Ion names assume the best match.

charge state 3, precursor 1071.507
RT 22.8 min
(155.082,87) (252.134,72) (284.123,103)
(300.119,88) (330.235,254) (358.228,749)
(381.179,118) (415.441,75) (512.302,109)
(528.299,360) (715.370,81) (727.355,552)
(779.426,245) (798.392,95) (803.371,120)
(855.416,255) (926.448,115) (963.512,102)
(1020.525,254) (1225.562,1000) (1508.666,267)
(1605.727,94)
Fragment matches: y7 at 727.355, y8 +A at 798.392, y9 +G at 855.416, y10 +A at 926.448, y13 +P(+15.99)GE at 1225.562, y16 +PGE at 1508.666, y17 +P at 1605.727, y17++ at 803.371, b2 +(+229.16)-GA at 358.228, b4 +P(+15.99)G at 528.299, b7 +PPG at 779.426, b9 +PS at 963.512, b10 +G at 1020.525, a2 at 330.235, internal GP at 155.082, internal GPP at 252.134, internal PGE at 284.123, internal GEP(+15.99) at 300.119, internal PPGE at 381.179
Putative peptide: (+229.16)-GAP(+15.99)GPPGPSGPQGFTGPPGEP(+15.99)GEAGAPGPM(+15.99)GPR - doubtful; or (+229.16)-GAPGPP(+15.99)GPSGPQGFTGPPGEP(+15.99)GEAGAPGPM(+15.99)GPR - doubtful
The peaks do not settle the modification site.

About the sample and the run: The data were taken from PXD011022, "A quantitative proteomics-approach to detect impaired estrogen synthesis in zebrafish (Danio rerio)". Sample from Danio rerio. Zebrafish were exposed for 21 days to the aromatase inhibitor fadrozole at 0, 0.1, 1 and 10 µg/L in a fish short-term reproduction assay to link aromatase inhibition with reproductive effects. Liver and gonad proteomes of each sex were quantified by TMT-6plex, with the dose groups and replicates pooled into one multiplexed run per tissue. Recorded for this sample: material: testis; time: 21 days exposure. The protein sample was treated with trypsin for digestion. Data acquired on Q Exactive.